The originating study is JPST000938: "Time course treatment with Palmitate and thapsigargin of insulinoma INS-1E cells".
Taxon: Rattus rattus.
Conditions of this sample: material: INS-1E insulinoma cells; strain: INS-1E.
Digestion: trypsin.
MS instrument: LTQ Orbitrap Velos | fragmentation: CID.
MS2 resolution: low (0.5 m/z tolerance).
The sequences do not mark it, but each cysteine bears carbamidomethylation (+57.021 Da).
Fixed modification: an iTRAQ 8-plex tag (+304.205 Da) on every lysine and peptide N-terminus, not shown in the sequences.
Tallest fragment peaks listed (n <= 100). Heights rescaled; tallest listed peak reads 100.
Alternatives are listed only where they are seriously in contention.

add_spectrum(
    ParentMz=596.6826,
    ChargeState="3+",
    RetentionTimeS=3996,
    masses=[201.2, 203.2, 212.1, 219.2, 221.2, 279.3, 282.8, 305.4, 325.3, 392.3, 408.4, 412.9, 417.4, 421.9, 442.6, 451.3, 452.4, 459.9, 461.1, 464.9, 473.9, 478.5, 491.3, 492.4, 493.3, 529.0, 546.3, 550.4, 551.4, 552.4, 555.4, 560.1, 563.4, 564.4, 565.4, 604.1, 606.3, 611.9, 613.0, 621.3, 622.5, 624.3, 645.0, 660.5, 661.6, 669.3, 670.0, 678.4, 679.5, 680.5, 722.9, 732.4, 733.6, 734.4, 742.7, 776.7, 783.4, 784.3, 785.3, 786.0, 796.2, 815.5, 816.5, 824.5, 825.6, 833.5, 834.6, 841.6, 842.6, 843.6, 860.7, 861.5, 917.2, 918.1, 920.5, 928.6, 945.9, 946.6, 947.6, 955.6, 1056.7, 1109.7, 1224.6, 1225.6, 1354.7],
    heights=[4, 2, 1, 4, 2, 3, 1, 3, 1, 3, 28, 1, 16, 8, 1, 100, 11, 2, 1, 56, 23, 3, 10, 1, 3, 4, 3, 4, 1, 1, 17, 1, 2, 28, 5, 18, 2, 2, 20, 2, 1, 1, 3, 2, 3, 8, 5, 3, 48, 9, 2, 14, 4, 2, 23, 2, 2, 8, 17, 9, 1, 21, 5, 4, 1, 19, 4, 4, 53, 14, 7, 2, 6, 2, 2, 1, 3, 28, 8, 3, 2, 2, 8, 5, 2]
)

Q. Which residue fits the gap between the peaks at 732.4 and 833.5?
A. The step is 101.1; threonine (T) has residue mass 101.0 and matches it.

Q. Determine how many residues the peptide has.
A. 10 residues in total.

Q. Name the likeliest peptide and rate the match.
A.
* GEIQTLYDLK (confidence 0.99)

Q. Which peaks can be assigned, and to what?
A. 451.3 -> y1; 564.4 -> y2; 679.5 -> y3; 842.6 -> y4; 421.9 -> y4^2; 955.6 -> y5; 478.5 -> y5^2; 1056.7 -> y6; 529.0 -> y6^2; 491.3 -> b2; 732.4 -> b4; 833.5 -> b5; 417.4 -> b5^2; 946.6 -> b6; 473.9 -> b6^2; 1109.7 -> b7; 555.4 -> b7^2; 1224.6 -> b8; 613.0 -> b8^2; 669.3 -> b9^2; 824.5 -> y4-H2O; 815.5 -> b5-H2O; 408.4 -> b5-H2O^2; 464.9 -> b6-H2O^2; 604.1 -> b8-H2O^2; 452.4 -> y1 M+1; 492.4 -> b2 M+1; 565.4 -> y2 M+1; 680.5 -> y3 M+1; 733.6 -> b4 M+1; 816.5 -> b5-H2O M+1; 825.6 -> y4-H2O M+1; 834.6 -> b5 M+1; 843.6 -> y4 M+1; 947.6 -> b6 M+1; 1225.6 -> b8 M+1

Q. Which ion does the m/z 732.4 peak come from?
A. It is b4 at m/z 732.4: the first 4 residues (GEIQ), charge 1+.

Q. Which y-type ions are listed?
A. y1, y2, y3, y4, y5 and y6.

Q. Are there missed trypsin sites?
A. No, none.